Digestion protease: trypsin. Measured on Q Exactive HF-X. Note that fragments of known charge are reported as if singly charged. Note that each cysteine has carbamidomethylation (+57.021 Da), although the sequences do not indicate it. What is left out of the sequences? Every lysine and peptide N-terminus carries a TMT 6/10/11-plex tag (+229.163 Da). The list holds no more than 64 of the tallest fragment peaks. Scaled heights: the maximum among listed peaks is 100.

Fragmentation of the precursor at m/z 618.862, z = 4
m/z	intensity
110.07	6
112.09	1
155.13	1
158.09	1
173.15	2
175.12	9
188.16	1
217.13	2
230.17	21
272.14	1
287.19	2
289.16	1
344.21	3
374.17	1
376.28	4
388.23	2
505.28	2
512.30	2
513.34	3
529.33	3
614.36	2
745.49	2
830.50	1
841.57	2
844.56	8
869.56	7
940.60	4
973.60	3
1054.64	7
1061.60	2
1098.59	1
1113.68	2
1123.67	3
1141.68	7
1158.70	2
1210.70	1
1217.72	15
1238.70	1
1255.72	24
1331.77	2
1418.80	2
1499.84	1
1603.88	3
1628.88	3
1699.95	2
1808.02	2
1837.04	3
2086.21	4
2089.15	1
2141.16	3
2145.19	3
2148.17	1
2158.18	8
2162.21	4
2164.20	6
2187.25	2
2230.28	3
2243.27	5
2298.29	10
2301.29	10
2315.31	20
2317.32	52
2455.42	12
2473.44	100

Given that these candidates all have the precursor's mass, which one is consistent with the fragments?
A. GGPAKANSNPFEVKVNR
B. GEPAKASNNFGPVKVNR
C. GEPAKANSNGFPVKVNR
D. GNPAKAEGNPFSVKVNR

A (GGPAKANSNPFEVKVNR). Matched b and y ions by option: 20 for A, 8 for B, 8 for C and 8 for D.

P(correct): 0.99
Peak identities:
y1 175.12
y2 289.16
y3 388.23
y4 745.49
y5 844.56
y6 973.60
y8 1217.72
y9 1331.77
y10 1418.80
y12 1603.88
b1 287.19
b2 344.21
b4 512.30
b5 869.56
b6 940.60
b7 1054.64
b8 1141.68
b9 1255.72
b11 1499.84
b12 1628.88
y1-NH3 158.09
y2-NH3 272.14
b8-H2O 1123.67
b9-NH3 1238.70
a5 841.57
a8 1113.68
parent-H2O 4+ 614.36
internal PFE 374.17
internal PFEVK 830.50
imm(R-NH3) 112.09
tag ion 230.17